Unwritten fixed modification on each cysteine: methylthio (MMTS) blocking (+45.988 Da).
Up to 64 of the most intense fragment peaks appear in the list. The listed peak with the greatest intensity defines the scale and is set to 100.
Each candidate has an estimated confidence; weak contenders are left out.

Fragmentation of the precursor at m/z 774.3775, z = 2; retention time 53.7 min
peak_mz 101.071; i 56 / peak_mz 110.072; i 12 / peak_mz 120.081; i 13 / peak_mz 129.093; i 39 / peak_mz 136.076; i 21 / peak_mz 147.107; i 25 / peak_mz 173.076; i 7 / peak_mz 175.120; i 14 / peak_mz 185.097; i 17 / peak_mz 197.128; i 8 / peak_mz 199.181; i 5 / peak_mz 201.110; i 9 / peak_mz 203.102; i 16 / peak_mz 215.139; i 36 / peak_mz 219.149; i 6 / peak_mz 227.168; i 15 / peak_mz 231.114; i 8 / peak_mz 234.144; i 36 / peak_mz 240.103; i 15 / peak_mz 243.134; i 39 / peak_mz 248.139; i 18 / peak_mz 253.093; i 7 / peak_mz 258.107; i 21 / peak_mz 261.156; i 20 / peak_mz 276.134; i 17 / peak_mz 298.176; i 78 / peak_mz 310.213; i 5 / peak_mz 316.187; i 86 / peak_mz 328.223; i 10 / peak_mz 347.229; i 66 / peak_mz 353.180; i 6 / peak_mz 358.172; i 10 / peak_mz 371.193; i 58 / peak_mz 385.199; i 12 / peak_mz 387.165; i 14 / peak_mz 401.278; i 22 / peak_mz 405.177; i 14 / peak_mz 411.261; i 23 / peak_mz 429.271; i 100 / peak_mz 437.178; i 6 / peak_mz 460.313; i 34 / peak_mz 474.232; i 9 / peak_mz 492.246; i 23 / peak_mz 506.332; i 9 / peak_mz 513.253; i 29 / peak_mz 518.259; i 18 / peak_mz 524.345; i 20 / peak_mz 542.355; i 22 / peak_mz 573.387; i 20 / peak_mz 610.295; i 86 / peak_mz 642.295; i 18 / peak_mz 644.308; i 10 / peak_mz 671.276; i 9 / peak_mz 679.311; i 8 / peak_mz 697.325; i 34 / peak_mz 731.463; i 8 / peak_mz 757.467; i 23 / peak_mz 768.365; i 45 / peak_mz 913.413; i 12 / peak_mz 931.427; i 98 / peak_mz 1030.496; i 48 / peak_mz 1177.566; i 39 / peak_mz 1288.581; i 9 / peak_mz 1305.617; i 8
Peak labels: 261.156 is y2, 610.295 is y5, 697.325 is y6, 768.365 is y7, 931.427 is y8, 1030.496 is y9, 1177.566 is y10, 1305.617 is y11, 243.134 is b2, 371.193 is b3, 518.259 is b4, 644.308 is b11++, 358.172 is y3-H2O, 679.311 is y6-H2O, 913.413 is y8-H2O, 353.180 is b3-H2O, 215.139 is a2, 387.165 is internal-EQF-H2O, 405.177 is internal-EQF, 437.178 is internal-SPHD, 101.071 is immonium Q, 110.072 is immonium H, 120.081 is immonium F, 136.076 is immonium Y
Possible peptides:
1) IEQFVYASPHDNK | 0.99
Mods: none | Chemical formula: C70H102N18O22 | Matched intensity: 44% | Bonds covered: 8 of 12 | Stretches of unproven order: I1-E2, P9-D11, N12-K13

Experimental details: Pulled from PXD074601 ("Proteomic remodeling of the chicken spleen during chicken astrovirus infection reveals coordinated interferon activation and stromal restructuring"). The biological material was derived from Gallus gallus. Experimental condition: strain: specific-pathogen-free White Leghorn; material: spleen; time: 4 days post-infection. The peptides come from proteins digested with trypsin. The instrument in this experiment was Q Exactive.